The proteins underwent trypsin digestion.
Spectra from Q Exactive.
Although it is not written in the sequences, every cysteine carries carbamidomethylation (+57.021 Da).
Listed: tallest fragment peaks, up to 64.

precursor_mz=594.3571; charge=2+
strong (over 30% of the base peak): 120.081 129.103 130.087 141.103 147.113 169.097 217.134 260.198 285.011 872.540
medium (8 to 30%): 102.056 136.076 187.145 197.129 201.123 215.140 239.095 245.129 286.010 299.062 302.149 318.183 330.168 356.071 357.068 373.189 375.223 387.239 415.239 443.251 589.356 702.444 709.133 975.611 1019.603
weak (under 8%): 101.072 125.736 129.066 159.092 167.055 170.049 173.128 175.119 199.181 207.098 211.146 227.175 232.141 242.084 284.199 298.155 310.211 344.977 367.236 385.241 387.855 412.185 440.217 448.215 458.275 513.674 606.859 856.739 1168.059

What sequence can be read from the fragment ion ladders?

Precursor neutral mass is 1186.700 Da (m/z 594.3571, charge state 2+).

For the y series, read from the C-terminus and start from water plus a proton (19.018):
y1 147.113: +128.095 = K
y2 260.198: +113.085 = L/I
y3 375.223: +115.025 = D
y5 589.356: +214.133 = possibly L/I + T (order not shown)
y6 702.444: +113.088 = L/I
y8 872.540: +170.096 = possibly A + V, or G + L/I (order not shown)
y9 1019.603: +147.063 = F
From the last y ion up to MH+: 168.10 = possibly A + P (order not shown)

b series, read from the N-terminus, starting from a proton (1.007):
b2 169.097: +168.090 = possibly A + P (order not shown)
b4 373.189: +204.092 = possibly F + G (order not shown)

Given the precursor mass, the b ion at 373.189 and the y ion at 872.540 break bonds that are 57.01 apart: G
Given the precursor mass, the b ion at 373.189 and the y ion at 702.444 break bonds that are 113.08 apart: L/I

These singly charged ions give only part of the sequence: [gap 168.090]FGLL[gap 214.133]DLK. L = Leu or Ile.

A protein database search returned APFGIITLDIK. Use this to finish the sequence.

AP weighs 168.090, for the gap of 168.090.
TL weighs 214.132, for the gap of 214.133.
Total: 1186.696 Da calculated, 1186.700 Da from the precursor.

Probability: 99%
Peak identities: 120.081 imm F | 129.103 y1-H2O | 130.087 y1-NH3 | 141.103 a2 | 147.113 y1 | 169.097 b2 | 187.145 internal IT-CO | 197.129 internal IT-H2O | 199.181 internal II-CO | 215.140 internal IT | 217.134 internal PF-CO | 227.175 internal II | 245.129 internal PF | 260.198 y2 | 284.199 internal GII | 298.155 b3-H2O | 302.149 internal PFG | 318.183 internal FGI | 330.168 internal TLD | 373.189 b4 | 375.223 y3 | 443.251 internal ITLD | 589.356 y5 | 702.444 y6 | 872.540 y8 | 1019.603 y9